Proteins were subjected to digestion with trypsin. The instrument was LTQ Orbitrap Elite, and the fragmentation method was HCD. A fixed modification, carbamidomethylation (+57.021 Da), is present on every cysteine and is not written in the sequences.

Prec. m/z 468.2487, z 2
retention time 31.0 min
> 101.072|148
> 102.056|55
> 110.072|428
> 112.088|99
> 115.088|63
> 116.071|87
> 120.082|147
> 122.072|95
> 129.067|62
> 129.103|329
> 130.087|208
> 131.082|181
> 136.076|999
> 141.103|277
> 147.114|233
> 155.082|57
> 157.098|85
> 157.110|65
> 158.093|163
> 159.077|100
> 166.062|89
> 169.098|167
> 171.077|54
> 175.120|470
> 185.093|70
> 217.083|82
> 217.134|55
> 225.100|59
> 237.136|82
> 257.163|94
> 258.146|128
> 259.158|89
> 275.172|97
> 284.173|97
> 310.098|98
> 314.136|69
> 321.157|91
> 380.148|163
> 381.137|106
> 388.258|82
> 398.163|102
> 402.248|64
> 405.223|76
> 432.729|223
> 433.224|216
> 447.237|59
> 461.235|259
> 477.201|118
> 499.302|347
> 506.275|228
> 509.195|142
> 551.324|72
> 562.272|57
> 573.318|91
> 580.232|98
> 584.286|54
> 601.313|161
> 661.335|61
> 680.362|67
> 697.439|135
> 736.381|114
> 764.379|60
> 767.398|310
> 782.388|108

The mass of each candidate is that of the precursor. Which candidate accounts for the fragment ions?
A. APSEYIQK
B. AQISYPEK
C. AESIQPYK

Option A.

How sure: very high
Fragment ions: Q immonium 101.072, E immonium 102.056, y1-H2O 129.103, y1-NH3 130.087, Y immonium 136.076, a2 141.103, y1 147.114, b2 169.098, y2-H2O 257.163, y2-NH3 258.146, y2 275.172, internal-PSE 314.136, internal-SEY 380.148, y3 388.258, y7++ 432.729, internal-PSEY 477.201, y4 551.324, y5 680.362, y6 767.398